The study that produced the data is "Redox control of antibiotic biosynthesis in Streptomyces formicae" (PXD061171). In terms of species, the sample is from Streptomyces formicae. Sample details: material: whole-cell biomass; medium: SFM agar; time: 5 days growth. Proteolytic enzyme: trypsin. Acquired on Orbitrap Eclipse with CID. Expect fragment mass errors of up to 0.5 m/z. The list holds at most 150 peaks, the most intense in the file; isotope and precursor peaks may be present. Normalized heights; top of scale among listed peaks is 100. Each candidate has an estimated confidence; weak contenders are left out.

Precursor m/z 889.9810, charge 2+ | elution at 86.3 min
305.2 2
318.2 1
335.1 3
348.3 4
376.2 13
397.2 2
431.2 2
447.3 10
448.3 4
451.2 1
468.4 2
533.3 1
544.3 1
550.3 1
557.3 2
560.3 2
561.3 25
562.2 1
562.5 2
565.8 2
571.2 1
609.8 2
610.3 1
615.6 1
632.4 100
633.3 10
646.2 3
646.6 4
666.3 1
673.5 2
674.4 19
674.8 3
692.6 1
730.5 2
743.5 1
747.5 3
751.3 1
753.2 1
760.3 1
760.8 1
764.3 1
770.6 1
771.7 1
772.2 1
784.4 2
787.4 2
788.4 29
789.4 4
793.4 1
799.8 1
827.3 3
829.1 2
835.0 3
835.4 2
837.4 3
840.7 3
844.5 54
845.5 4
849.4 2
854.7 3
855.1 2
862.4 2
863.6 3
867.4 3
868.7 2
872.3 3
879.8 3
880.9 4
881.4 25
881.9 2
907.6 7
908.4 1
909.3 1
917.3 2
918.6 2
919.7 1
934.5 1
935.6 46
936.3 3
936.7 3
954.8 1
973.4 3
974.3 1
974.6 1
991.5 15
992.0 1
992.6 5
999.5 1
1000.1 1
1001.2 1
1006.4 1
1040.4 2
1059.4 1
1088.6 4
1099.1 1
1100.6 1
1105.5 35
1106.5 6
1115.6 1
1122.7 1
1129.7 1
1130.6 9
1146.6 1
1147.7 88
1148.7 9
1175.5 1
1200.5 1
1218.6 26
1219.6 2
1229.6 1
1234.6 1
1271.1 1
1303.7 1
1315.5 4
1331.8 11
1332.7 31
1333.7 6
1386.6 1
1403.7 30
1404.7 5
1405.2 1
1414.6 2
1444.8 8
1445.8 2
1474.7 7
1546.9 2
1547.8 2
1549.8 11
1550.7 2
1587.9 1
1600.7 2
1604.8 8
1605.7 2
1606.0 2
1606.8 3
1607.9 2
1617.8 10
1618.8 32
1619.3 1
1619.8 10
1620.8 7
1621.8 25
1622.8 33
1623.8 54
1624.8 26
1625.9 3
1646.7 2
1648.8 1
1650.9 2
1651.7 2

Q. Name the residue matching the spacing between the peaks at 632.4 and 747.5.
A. Measured gap 115.1 versus residue mass 115.0: a match to aspartate (D).

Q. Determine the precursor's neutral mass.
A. The neutral mass is 1777.947 Da, from (m/z − 1.00728) × 2.

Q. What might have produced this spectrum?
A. [TMTpro]-AANINFPDALLC[Carbamidomethyl]R
Posterior probability: 99%

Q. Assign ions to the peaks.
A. y2 = 335.1, a1 = 348.3, b1 = 376.2, b2 = 447.3, y3 = 448.3, y4 or b3 = 561.3, y5 = 632.4, y5 isotope = 633.3, b4 = 674.4, y6 = 747.5, b5 = 788.4, b5 isotope = 789.4, y7-NH3 = 827.3, y7 = 844.5, y7 isotope = 845.5, parent-H2O++ = 880.9, a6 = 907.6, b6 = 935.6, y8-H2O = 973.4, y8-H2O isotope = 974.3, y8 = 991.5, y9-NH3 = 1088.6, y9 = 1105.5, y9 isotope = 1106.5, b8-NH3 = 1130.6, b8 = 1147.7, b8 isotope = 1148.7, y10 or b9 = 1218.6, b10 = 1331.8, y11 = 1332.7, y11 isotope = 1333.7, y12 = 1403.7, y12 isotope = 1404.7, b11 = 1444.8, b11 isotope = 1445.8, b12 = 1604.8, b12 isotope = 1605.7

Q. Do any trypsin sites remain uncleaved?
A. No site was missed.

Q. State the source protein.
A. NADPH:quinone oxidoreductase family protein (J4032_16190, A0ABY3WN13), residues 37 to 49 (other genes whose proteins hold it: 1).

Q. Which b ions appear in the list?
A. b1, b2, b4, b5, b6, b8, b10, b11 and b12.